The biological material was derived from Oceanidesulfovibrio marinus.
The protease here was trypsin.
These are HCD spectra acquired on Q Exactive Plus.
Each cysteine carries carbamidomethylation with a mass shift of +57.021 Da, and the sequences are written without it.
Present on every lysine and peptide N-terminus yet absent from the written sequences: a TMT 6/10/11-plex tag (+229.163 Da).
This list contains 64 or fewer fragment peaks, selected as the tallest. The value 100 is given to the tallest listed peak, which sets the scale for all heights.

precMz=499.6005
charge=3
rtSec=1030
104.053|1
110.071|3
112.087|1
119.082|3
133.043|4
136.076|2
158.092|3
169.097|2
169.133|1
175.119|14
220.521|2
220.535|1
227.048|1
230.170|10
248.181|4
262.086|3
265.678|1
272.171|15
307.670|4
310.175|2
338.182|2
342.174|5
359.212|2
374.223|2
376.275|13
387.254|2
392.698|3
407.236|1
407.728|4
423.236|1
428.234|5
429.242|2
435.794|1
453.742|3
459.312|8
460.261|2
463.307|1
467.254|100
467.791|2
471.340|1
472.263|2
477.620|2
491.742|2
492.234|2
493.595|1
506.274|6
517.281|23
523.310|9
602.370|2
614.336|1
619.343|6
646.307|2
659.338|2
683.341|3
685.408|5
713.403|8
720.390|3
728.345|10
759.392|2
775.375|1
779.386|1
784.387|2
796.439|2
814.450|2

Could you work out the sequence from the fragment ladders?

The precursor ion (m/z 499.6005, charge 3+) has a neutral mass of 1495.780 Da.

Reading from the C-terminal end, the y series starts at water plus a proton (19.018):
y1 376.275: +357.257 = K(+229.16)
y2 523.310: +147.035 = M(+15.99)
y3 683.341: +160.031 = C(+57.02)
y4 784.387: +101.046 = T
Interval from the last y ion to the full peptide (MH+): 712.40 = residues not identified by this step

Series: b; read from: N-terminus; start: a proton (1.007):
b1 359.212: +358.205 = E with the terminal +229.16
b2 460.261: +101.049 = T
b3 517.281: +57.020 = G
b4 614.336: +97.055 = P
b5 713.403: +99.067 = V
b6 814.450: +101.047 = T
Gap from the last b ion to MH+ - H2O: 664.33 = residues not identified by this step

Result: ETGPVTCM(ox)K, 1495.778 Da (calculated).

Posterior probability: 99%
Explained peaks:
376.28,y1 +K
523.31,y2 +M(ox)
683.34,y3 +C
342.17,y3++
784.39,y4 +T
392.70,y4++
359.21,b1 +E
460.26,b2 +T
517.28,b3 +G
614.34,b4 +P
713.40,b5 +V
814.45,b6 +T
459.31,y2-CH4SO
619.34,y3-CH4SO
310.18,y3-CH4SO++
720.39,y4-CH4SO
796.44,b6-H2O
685.41,a5
493.60,precursor-H2O+++
104.05,imm(M)
133.04,imm(C(cam))
230.17,intact tag